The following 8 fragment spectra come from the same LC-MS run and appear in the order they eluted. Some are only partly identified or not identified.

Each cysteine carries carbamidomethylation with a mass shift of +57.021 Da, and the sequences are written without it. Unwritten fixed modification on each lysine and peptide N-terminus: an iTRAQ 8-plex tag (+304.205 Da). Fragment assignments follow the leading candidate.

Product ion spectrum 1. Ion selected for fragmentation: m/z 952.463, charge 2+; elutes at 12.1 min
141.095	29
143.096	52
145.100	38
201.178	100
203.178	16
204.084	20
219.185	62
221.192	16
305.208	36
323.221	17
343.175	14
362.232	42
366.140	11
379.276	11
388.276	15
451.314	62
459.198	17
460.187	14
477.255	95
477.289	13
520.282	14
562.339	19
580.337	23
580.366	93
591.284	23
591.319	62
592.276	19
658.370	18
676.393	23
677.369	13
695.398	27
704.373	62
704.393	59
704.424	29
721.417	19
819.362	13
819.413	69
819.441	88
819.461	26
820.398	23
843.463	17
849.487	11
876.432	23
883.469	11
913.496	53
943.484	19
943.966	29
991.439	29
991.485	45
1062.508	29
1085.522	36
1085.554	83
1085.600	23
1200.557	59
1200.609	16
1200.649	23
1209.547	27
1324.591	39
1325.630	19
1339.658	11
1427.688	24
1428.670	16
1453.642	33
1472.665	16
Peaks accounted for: 451.314 is y1, 580.366 is y2, 695.398 is y3, 913.496 is y5, 1085.554 is y7, 1200.557 is y8, 1427.688 is y10, 362.232 is b1, 477.255 is b2, 704.393 is b4, 819.413 is b5, 876.432 is b6, 1062.508 is b8, 1209.547 is b9, 1324.591 is b10, 1453.642 is b11, 562.339 is y2-H2O, 677.369 is y3-H2O, 592.276 is y8-NH3++, 676.393 is a4, 943.484 is parent-H2O++, 943.966 is parent-NH3++
Best match: GDNIN(+0.98)GDAFDEK
Estimated confidence: very high, 99%
Other candidates: -
Theoretical neutral mass: 1902.9421 Da | Residues whose order the peaks leave open: N3-I4

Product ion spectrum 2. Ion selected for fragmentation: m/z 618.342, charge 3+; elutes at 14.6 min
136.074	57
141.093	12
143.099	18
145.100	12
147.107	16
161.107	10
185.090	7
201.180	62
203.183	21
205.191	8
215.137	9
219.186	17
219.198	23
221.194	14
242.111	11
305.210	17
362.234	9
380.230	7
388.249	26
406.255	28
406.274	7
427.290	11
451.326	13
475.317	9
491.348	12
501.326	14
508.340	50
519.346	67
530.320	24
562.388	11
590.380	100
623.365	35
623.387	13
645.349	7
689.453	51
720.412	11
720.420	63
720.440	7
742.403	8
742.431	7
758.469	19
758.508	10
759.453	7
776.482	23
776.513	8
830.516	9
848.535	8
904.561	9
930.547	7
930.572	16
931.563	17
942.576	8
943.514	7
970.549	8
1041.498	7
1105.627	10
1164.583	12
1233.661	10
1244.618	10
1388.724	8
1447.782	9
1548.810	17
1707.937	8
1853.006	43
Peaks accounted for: 508.340 is y2, 645.349 is y3, 742.403 is y4, 1164.583 is y8, 1447.782 is y11, 519.346 is b2, 590.380 is b3, 689.453 is b4, 776.482 is b5, 758.469 is b5-H2O, 930.547 is b7-H2O, 491.348 is a2, 562.388 is a3, 136.074 is Imm-Y
Best match: TLAVSATYPDGK plus a sodium ion in place of a proton (+21.982 Da), site not determined
Estimated confidence: high, 90%
Other candidates: -
Source protein: Lectin (Ahy_B09g098987, A0A444XSL0) | Residues: 200-211 | Species: Arachis hypogaea

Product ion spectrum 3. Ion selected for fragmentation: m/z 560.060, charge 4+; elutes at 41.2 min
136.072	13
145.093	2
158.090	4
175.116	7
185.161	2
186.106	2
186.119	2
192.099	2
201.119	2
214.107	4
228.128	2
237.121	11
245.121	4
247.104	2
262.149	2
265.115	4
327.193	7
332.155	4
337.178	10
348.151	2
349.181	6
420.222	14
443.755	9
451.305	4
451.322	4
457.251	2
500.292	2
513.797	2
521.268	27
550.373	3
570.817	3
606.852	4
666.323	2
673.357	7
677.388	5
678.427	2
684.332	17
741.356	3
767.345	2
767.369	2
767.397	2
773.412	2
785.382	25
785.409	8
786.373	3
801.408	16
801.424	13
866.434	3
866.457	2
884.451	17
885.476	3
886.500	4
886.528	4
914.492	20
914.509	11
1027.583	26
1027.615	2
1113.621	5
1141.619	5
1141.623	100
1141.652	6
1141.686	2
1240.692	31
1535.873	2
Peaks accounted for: 175.116 is y1, 262.149 is y2, 349.181 is y3, 420.222 is y4, 521.268 is y5, 684.332 is y6, 785.382 is y7, 884.451 is y8, 673.357 is b3, 337.178 is b3++, 801.408 is b4, 914.492 is b5, 1027.583 is b6, 1141.623 is b7, 1240.692 is b8, 677.388 is b9++, 158.090 is y1-NH3, 245.121 is y2-NH3, 332.155 is y3-NH3, 666.323 is y6-H2O, 767.369 is y7-H2O, 866.434 is y8-H2O, 1535.873 is b11-H2O, 886.500 is a5
Best match: RDD(-18.01)QILNVLVTYTASSR
Estimated confidence: low, 45%
Other candidates: RD(-18.01)DQILNVLVTYTASSR, low, 45%

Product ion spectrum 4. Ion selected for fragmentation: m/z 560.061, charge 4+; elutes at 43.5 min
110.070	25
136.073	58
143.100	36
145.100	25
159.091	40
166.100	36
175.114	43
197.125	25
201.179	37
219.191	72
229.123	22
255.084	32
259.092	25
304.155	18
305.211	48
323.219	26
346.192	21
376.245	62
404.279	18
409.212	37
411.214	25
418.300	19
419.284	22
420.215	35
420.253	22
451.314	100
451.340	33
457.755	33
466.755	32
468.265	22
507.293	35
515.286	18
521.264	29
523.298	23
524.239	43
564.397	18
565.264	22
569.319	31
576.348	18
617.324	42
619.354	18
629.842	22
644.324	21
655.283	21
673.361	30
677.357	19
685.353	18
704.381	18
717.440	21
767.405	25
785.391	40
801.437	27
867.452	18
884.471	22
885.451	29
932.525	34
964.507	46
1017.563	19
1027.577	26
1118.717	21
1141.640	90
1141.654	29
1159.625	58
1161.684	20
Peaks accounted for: -
Best match: unassigned

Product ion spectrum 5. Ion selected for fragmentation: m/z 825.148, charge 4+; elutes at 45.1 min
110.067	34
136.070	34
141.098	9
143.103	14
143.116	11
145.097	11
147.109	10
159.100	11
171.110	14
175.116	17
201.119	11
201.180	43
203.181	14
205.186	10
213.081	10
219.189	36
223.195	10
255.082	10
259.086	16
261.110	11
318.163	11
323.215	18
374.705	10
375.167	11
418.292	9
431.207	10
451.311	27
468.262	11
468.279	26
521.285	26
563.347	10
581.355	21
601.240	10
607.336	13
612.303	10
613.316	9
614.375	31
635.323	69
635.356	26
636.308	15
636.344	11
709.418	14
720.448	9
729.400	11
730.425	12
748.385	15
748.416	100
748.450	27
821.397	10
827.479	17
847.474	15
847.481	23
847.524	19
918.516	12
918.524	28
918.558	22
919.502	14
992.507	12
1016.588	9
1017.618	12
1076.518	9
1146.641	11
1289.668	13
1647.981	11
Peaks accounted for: 451.311 is y1, 614.375 is y2, 729.400 is y3, 821.397 is y11++, 1076.518 is y15++, 521.285 is b2, 635.323 is b3, 748.416 is b4, 847.481 is b5, 918.516 is b6, 1146.641 is b8, 636.308 is y8-H2O++, 607.336 is a3
Best match: TN(+0.98)NIVAVEFDTFTNHGYQDPDYK
Estimated confidence: high, 85%
Other candidates: -
Theoretical neutral mass: 3296.6087 Da | Source protein: Legume lectin domain-containing protein (Ahy_B09g098661, A0A444XRU7) | Residues: 152-174 | Species: Arachis hypogaea | Residues whose order the peaks leave open: T1-N2, V7-E8, F9-F12, T13-P20

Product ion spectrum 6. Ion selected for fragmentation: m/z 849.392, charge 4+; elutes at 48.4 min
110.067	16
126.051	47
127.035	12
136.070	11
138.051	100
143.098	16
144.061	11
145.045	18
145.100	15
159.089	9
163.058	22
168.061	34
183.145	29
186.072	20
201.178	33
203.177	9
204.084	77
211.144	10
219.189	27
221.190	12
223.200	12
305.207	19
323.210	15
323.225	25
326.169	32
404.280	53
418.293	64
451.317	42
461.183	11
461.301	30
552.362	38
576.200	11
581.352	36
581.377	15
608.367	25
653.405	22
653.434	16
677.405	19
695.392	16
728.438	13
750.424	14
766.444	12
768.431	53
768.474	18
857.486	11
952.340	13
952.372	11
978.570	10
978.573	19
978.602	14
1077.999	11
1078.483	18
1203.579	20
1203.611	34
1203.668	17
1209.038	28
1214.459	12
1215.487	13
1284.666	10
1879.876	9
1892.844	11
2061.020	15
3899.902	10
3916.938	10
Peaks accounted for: 451.317 is y1, 552.362 is y2, 653.405 is y3, 768.431 is y4, 978.573 is y6, 418.293 is b1, 581.352 is b2, 728.438 is b3, 1203.611 is b7, 1892.844 is b13, 1209.038 is b17++, 750.424 is y4-H2O, 326.169 is int. DPL, 576.200 is int. PD(-18.01)HED
Best match: LYFQTMDPD(-18.01)HEDNFDFDPLDTTK
Estimated confidence: very low, 10%
Other candidates: LYFQTMDPDHED(-18.01)NFDFDPLDTTK, very low, 10%; LYFQTMDPDHEDNFD(-18.01)FDPLDTTK, very low, 5%; LYFQTMDPDHEDNFDFD(-18.01)PLDTTK, very low, 5%

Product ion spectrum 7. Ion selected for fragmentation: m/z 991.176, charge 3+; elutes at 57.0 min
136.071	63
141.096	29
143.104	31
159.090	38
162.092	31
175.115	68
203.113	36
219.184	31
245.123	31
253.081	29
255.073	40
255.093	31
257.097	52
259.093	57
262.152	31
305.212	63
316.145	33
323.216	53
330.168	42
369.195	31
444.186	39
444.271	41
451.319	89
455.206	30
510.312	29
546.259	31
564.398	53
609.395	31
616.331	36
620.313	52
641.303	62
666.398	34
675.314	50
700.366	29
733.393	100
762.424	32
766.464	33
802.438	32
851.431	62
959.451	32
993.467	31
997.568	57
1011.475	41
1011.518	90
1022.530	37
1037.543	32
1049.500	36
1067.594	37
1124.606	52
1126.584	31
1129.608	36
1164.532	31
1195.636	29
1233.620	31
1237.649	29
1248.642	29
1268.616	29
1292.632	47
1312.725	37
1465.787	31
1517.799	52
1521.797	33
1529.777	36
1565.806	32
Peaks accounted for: 175.115 is y1, 546.259 is y4, 675.314 is y5, 1049.500 is y8, 1164.532 is y9, 1233.620 is y20++, 620.313 is b3, 733.393 is b4, 1011.475 is b6, 1237.649 is b8, 1565.806 is b11, 993.467 is b6-H2O, 305.212 is intact tag
Best match: AEDLYDLINTIIQDVQFEDQQR picked at isotope +1
Estimated confidence: low, 40%
Other candidates: AEDLYDLINTILQDVQFEDQQR picked at isotope +1, low, 40%

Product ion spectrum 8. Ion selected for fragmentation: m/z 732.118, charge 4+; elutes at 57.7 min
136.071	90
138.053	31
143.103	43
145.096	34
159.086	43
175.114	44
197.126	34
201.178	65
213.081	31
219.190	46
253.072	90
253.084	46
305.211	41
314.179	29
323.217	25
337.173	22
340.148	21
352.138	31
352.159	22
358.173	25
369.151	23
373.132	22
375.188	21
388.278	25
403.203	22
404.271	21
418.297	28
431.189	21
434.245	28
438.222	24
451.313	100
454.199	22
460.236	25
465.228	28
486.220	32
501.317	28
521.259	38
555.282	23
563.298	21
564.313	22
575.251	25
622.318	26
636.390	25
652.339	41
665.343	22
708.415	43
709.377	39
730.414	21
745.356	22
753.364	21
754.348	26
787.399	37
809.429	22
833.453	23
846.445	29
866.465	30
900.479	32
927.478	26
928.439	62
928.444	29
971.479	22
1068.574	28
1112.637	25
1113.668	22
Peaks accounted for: 403.203 is y3, 575.251 is y5, 745.356 is y7, 928.444 is b6, 521.259 is b7++, 305.211 is intact tag
Best match: HADADNILVIQQGQATVTVAN(+0.98)GNNR picked at isotope +1
Estimated confidence: very low, 20%
Other candidates: HADADNILVIQ(+0.98)QGQATVTVAN(+0.98)GNNR, very low, 5%; HADADNILVIQQ(+0.98)GQATVTVAN(+0.98)GNNR, very low, 5%

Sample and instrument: The sample was sourced from Arachis hypogaea. Sample details: run type: fraction series; material: shell; extract: high-pH reversed-phase peptide fraction; itraq channels: mixed treatment conditions. Proteins were cut into peptides with trypsin. Recorded on TripleTOF 5600.